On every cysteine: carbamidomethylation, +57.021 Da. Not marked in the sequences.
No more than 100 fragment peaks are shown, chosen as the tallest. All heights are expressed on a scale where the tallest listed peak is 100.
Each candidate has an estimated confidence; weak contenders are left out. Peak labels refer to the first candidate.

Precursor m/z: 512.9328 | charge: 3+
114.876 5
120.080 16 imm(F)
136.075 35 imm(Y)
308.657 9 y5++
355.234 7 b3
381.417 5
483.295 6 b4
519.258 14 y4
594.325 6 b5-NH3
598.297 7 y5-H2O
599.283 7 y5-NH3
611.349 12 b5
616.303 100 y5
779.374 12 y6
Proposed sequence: QLLQQFYPSEQR
Probability: 0.99
Mods: none | Monoisotopic mass: 1535.7732 Da | Intensity explained: 96% | Cleavages seen: 6 of 11 | Protein: Acyl-CoA synthetase family member 3 (Acsf3, D3ZUX7) | Precursor neutral mass: 1535.777 Da | Residues whose order the peaks leave open: Q1-L3, S9-R12

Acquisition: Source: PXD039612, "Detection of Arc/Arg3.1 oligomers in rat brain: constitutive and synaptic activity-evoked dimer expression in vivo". The material is from Rattus norvegicus. Proteolysis was carried out with trypsin. The fragmentation method was HCD, and the measurements were made on Orbitrap Exploris 480.